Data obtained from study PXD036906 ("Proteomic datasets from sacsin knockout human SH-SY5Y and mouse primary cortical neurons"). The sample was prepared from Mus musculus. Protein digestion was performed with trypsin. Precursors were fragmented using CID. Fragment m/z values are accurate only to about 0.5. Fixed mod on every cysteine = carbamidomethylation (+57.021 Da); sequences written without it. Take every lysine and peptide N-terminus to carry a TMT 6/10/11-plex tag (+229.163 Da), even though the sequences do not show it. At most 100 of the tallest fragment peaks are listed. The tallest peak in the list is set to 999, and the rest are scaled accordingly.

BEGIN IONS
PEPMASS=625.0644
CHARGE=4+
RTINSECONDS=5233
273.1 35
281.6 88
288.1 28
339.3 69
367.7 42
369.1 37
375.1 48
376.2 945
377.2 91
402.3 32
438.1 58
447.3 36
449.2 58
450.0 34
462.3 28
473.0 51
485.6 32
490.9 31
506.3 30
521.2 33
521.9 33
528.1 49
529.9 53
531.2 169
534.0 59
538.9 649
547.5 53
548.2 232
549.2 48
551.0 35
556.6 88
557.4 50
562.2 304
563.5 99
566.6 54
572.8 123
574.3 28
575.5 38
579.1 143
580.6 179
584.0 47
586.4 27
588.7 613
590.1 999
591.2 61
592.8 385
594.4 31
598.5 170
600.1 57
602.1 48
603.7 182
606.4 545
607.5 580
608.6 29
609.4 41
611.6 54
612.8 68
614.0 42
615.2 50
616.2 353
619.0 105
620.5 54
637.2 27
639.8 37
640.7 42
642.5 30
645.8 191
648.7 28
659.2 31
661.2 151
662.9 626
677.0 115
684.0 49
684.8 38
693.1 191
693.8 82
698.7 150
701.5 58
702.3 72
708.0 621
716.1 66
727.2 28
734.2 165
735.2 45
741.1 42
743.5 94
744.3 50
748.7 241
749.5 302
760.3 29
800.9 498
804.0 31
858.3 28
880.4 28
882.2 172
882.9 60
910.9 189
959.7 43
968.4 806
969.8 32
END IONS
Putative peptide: IQSTLHCCGVTNYGDWK
Match confidence: 99%
Modified residues: only the fixed ones
Elemental formula: C103[13C]8H171N27[15N]2O32S2
Theoretical neutral mass: 2496.2295 Da
Taxon: Mus musculus
Annotated peaks:
ion	m/z
y1	376.2
y2	562.2
y2^2	281.6
y3	677.0
y4	734.2
y7^2	556.6
y8^2	606.4
b10^2	693.1
b12^2	800.9
b13^2	882.2
b15^2	968.4
b14^2 or y13-H2O^2	910.9
y1 M+1	377.2
y4 M+1	735.2